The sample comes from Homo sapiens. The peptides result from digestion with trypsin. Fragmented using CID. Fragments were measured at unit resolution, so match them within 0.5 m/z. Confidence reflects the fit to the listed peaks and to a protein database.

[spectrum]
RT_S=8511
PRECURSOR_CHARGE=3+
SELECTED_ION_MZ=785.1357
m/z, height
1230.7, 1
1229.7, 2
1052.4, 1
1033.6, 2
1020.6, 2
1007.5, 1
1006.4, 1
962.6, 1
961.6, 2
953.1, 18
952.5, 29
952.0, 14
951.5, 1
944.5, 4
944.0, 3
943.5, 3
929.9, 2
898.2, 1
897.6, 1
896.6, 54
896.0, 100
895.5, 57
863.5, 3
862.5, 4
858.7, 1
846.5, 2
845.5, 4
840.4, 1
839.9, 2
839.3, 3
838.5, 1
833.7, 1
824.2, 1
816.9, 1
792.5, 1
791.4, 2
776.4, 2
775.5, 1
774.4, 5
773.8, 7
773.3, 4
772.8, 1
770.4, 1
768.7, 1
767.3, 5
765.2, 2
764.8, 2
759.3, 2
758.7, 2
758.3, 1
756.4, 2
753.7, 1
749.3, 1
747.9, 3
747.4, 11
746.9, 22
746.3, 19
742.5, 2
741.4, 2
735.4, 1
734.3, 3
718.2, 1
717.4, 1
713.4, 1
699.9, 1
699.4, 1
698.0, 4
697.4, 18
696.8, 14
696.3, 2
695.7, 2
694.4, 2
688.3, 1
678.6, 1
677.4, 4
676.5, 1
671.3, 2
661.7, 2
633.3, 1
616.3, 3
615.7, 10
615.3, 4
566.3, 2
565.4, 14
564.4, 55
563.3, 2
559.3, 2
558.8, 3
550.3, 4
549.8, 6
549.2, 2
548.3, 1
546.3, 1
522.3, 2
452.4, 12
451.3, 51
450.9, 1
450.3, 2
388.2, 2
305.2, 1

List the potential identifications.
(tmtpro)-AEQTPLTALYVANLIK(tmtpro) (99%)

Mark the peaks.
896.0 -> b14²⁺, 564.4 -> y2, 451.3 -> y1, 952.5 -> b15²⁺, 746.9 -> b11²⁺, 697.4 -> b10²⁺, 565.4 -> y2+i, 452.4 -> y1+i, 615.7 -> b9²⁺, 774.4 -> y4-NH3, 862.5 -> y5, 845.5 -> y5-NH3, 944.5 -> b6, 677.4 -> y3, 734.3 -> b4, 558.8 -> b8²⁺, 846.5 -> y5-NH3+i, 1229.7 -> b9, 735.4 -> b4+i, 1230.7 -> b9+i, 678.6 -> y3+i, 775.5 -> y4-NH3+i

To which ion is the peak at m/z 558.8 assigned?
That peak, m/z 558.8, is b8²⁺: the first 8 residues (AEQTPLTA), charge 2+.

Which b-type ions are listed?
b4, b6, b8, b9, b10, b11, b14 and b15.

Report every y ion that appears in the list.
y1, y2, y3 and y5.